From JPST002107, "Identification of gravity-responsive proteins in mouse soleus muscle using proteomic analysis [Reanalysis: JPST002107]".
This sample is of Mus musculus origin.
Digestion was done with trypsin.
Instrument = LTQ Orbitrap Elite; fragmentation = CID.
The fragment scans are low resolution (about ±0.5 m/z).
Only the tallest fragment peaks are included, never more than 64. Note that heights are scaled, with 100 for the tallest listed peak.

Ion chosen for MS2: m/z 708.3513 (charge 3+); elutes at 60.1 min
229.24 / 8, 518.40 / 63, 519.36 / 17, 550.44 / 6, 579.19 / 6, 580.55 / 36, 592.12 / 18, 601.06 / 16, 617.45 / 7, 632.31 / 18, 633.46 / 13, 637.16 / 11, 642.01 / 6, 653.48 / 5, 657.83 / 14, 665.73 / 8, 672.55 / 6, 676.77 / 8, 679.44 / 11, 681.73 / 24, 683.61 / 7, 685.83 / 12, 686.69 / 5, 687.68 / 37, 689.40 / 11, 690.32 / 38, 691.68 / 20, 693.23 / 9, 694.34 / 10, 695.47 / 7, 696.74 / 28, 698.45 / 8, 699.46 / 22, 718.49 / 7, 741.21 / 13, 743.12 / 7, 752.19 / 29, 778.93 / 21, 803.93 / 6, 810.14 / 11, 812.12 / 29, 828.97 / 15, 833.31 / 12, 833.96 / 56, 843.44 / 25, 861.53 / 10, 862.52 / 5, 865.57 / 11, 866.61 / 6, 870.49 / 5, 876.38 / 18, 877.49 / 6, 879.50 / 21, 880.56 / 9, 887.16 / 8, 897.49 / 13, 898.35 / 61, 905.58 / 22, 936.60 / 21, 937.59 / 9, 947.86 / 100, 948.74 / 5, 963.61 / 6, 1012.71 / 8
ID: unassigned